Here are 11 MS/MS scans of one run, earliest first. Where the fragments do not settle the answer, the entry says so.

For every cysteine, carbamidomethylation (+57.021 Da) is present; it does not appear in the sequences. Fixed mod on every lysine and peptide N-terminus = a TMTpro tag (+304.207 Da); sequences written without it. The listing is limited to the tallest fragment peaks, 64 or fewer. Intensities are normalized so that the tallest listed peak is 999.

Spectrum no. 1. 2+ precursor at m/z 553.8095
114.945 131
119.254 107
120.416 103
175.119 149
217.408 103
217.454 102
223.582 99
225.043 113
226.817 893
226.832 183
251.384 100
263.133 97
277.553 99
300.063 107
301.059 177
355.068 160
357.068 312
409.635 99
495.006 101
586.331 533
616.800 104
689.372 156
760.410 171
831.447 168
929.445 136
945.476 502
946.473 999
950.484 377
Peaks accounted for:
y1 +R	175.119
y6	586.331
b4	689.372
b5 +A	760.410
b6 +A	831.447
Ranking:
1) SEPAAATR, 0.85
2) other, 0.15
Elemental formula: C40[13C]7H80N12[15N]2O16
Precursor error: -0.7 ppm
Intensity explained: 18%
Bond coverage: 5 of 7
Order taken from the database: S1-E2, P3-A4

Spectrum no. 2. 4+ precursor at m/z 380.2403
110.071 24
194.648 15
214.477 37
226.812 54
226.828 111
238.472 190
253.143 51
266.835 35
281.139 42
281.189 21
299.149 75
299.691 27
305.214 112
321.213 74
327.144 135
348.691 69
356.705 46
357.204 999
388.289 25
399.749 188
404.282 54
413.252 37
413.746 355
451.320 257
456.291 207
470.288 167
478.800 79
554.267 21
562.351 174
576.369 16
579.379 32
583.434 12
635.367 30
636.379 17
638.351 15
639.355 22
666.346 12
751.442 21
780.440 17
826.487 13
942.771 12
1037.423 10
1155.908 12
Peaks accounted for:
y1 +K	451.320
y2 +Q	579.379
b2²⁺ +HR	299.691
b3²⁺ +D	357.204
b3³⁺	238.472
b4 +L	826.487
b4²⁺	413.746
b5²⁺ +L	470.288
y2-NH3	562.351
b3-NH3²⁺	348.691
imm H	110.071
whole tag	305.214
Ranking:
1) HRDLLQK, 0.90
Elemental formula: C55[13C]14H118N16[15N]4O17
Precursor error: -0.9 ppm
Intensity explained: 62%
Bond coverage: 5 of 6
Order taken from the database: H1-R2

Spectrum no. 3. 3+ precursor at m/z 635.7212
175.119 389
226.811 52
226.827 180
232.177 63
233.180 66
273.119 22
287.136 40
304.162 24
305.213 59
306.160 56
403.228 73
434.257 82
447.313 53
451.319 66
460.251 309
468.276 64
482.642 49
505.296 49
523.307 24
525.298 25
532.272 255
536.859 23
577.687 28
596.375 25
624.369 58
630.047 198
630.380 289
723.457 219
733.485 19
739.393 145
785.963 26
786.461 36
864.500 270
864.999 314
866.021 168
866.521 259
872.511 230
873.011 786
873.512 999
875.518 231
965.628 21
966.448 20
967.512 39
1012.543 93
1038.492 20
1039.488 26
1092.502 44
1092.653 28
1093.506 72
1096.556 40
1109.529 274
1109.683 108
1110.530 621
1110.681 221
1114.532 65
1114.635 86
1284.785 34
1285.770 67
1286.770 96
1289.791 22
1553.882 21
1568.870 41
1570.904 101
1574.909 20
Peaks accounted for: none made
Ranking: unassigned
Seems to contain ions of: YGVDEVER (2+, m/z 635.83): y1 175.119, y2 304.162, y3 403.228, b2 525.298, y4 532.272, b3 624.369, b4 739.393, b6 967.512, b7 1096.556

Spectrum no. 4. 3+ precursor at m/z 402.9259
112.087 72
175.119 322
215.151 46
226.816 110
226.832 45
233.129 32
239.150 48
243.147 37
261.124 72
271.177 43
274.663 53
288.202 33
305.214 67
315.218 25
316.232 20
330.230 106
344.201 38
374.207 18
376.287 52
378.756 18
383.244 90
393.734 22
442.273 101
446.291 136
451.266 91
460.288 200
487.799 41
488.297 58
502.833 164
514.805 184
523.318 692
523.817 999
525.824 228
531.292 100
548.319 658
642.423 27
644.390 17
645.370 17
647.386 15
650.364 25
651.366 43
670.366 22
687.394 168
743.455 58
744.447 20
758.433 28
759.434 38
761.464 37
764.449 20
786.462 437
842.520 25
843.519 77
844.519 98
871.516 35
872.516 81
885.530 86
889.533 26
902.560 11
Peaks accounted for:
y1 +R	175.119
y2 +I	288.202
y3 +Y	451.266
y4 +P	548.319
y4²⁺	274.663
b3²⁺ +VVR	330.230
b4²⁺ +P	378.756
b5²⁺ +Y	460.288
y2-NH3	271.177
y4-NH3	531.292
y5-NH3	687.394
y5-NH3²⁺	344.201
y6-NH3	786.462
y6-NH3²⁺	393.734
b3-NH3	642.423
a1	376.287
internal-PYI	374.207
imm R-NH3	112.087
whole tag	305.214
Ranking:
1) VVRPYIR, 0.65
2) other, 0.35

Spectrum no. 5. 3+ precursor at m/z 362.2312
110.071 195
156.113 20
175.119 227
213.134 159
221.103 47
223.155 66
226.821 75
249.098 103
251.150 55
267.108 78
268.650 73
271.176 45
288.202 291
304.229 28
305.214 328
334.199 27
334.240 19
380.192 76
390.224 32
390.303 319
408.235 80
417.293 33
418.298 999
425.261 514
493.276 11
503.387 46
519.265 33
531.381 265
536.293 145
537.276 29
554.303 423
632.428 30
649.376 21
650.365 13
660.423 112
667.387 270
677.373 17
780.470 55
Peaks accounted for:
y1 +R	175.119
y2 +L	288.202
y7	667.387
y7²⁺	334.199
b1 +L	418.298
y2-NH3	271.176
y7-NH3	650.365
a1	390.303
internal-PGAGP	380.192
internal-PGAGPL	493.276
whole tag	305.214
Ranking:
1) LPGAGPLR, 0.40
2) other, 0.60

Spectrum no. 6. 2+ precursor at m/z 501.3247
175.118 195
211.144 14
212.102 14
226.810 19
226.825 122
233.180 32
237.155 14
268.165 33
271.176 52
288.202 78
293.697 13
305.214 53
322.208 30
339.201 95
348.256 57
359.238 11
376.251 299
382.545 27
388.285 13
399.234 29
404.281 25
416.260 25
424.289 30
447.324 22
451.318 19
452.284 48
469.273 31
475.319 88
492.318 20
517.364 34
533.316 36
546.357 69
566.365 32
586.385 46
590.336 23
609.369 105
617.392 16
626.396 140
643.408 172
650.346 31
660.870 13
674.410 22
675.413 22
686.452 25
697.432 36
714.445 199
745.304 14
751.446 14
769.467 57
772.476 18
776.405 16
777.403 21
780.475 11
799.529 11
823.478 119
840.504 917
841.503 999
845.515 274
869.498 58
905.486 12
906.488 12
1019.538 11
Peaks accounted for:
y1 +R	175.118
y2 +L	288.202
y3 +A	359.238
y4 +G	416.260
y6 +PL	626.396
b1 +A	376.251
b3 +PL	586.385
b4 +G	643.408
b5 +A	714.445
y2-NH3	271.176
y4-NH3	399.234
y6-NH3	609.369
a1	348.256
a5	686.452
prec-H2O²⁺	492.318
internal-PLG	268.165
internal-PLGA	339.201
internal-PLGAL	452.284
whole tag	305.214
Ranking:
1) APLGALR, 0.70
2) other, 0.30

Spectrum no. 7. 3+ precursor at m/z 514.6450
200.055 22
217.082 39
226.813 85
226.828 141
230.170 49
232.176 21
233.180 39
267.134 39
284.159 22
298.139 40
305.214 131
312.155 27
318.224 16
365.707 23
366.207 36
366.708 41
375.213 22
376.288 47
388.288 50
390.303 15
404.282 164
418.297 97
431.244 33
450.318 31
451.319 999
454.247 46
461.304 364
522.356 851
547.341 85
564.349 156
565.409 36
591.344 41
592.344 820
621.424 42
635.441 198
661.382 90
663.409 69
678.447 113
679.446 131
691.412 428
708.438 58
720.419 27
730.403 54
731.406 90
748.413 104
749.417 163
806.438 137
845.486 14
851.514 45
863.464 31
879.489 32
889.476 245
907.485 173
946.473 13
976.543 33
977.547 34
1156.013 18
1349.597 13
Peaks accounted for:
y1 +K	451.319
y2 +A	522.356
y3 +L	635.441
y3²⁺	318.224
b6	907.485
b6-H2O	889.476
a6	879.489
whole tag	305.214
Ranking:
1) GSTLPM(ox)LAK, 0.65
2) LENSSAALK with an M+1 precursor, 0.10
3) other, 0.25

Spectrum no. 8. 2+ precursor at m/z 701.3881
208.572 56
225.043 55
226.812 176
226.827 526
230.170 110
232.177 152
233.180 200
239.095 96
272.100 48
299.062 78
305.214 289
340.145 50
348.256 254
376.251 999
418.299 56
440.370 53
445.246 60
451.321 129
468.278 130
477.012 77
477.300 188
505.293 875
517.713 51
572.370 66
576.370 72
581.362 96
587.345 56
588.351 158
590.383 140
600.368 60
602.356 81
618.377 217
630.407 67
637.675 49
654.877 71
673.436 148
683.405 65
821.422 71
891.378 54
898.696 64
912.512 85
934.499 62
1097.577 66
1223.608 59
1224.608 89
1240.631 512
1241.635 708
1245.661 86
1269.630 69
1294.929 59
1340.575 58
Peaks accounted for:
y7	821.422
y8 +L	934.499
b1 +Y	468.278
b2 +L	581.362
b5 +PYA	912.512
whole tag	305.214
Ranking:
1) YLPYAISDR, 0.50
2) other, 0.50

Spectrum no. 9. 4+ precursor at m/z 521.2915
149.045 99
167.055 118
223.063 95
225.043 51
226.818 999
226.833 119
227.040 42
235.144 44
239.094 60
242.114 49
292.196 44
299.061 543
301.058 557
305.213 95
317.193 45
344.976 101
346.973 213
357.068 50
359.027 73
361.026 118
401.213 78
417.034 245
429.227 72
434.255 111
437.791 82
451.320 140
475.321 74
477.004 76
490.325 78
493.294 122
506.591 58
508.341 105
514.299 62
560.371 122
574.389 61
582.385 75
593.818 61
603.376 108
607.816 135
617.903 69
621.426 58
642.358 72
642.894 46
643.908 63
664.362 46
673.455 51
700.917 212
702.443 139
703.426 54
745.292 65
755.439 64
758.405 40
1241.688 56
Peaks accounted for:
y3 +PER	401.213
y4 +L	514.299
y5 +Q	642.358
y6 +L	755.439
b8²⁺	607.816
b9²⁺ +L	664.362
whole tag	305.213
Ranking:
1) GMDALREHLLQLPER, 0.85
2) other, 0.15
Elemental formula: C84[13C]7H153N25[15N]2O26S
Precursor error: -0.4 ppm
Intensity explained: 9%
Bond coverage: 5 of 14
Order taken from the database: G1-H8, P13-R15

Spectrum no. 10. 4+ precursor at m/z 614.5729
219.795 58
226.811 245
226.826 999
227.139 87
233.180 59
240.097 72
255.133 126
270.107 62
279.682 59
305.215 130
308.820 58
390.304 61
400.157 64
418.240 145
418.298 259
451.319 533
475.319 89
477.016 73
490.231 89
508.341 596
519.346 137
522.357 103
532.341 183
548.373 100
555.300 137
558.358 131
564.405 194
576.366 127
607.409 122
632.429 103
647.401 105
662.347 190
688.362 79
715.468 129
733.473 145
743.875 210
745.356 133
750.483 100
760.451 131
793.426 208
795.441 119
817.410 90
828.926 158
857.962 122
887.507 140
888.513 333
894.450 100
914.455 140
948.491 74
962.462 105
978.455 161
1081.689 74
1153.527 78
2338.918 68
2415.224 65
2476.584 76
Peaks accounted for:
y4	418.240
y5 +H	555.300
b8²⁺	662.347
b9²⁺ +Y	743.875
b11²⁺ +VA	828.926
b12²⁺ +M	894.450
whole tag	305.215
Ranking:
1) FSEERLQEYVAMLHTAAR, 0.90
Elemental formula: C102[13C]7H172N28[15N]2O32S
Precursor error: -1.0 ppm
Intensity explained: 13%
Bond coverage: 6 of 17
Order taken from the database: F1-E8, V10-A11, T15-R18

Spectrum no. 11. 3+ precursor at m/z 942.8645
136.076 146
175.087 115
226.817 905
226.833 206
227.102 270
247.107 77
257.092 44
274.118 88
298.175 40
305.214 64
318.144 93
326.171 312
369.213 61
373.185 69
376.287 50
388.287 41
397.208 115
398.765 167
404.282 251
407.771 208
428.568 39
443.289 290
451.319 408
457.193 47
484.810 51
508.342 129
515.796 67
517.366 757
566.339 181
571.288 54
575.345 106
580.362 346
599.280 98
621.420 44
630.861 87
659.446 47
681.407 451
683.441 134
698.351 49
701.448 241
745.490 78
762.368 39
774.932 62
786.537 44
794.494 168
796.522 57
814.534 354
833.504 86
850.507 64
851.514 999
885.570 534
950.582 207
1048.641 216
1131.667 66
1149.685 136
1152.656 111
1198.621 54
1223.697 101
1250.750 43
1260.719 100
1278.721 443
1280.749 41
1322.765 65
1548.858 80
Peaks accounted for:
y1 +K	451.319
y2 +E	580.362
y3 +T	681.407
y8	1548.858
y8²⁺	774.932
b3²⁺ +FER	369.213
b4 +L	850.507
b8	1278.721
b8-H2O²⁺	630.861
imm Y	136.076
whole tag	305.214
Ranking:
1) FERLDLEAKGNYTTEK, 0.50
2) other, 0.50

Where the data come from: Digestion protease: trypsin. Instrument of acquisition: Orbitrap Fusion Lumos.